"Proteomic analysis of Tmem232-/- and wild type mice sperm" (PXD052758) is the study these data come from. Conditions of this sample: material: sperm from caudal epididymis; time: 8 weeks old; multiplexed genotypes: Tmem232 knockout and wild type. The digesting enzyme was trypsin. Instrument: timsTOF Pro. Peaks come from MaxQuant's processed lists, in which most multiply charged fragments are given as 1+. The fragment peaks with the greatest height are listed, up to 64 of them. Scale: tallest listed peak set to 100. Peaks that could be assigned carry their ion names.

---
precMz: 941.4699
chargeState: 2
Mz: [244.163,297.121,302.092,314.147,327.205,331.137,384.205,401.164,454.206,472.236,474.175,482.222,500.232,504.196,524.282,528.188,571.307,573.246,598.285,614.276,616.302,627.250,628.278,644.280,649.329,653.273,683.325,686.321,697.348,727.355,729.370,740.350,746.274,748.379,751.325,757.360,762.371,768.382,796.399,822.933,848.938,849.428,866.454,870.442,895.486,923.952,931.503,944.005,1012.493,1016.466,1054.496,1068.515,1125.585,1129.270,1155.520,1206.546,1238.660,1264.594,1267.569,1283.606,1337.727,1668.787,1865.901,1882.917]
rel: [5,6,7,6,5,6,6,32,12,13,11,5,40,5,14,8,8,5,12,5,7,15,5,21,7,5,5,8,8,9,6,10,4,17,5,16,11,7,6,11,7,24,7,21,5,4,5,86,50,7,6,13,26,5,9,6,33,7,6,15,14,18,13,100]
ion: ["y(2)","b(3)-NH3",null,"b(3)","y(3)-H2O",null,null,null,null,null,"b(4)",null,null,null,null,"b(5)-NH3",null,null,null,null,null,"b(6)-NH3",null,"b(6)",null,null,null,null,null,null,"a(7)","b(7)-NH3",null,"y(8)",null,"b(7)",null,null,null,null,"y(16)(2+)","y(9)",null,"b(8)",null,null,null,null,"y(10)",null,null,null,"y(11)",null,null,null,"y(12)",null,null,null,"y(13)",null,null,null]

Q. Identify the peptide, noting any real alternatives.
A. ANQC(+57.02)AVILYTSGTTGTPK
Certainty: high
Other contenders: none

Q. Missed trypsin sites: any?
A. No missed sites.

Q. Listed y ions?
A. y2, y8, y9, y10, y11, y12, y13 and y16.

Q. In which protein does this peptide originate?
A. Long-chain-fatty-acid--CoA ligase ACSBG2 (Acsbg2, Q2XU92), residues 218 to 235.

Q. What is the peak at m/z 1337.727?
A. The peak at m/z 1337.727 comes from y(13), that is, the last 13 residues (VILYTSGTTGTPK), charge 1+.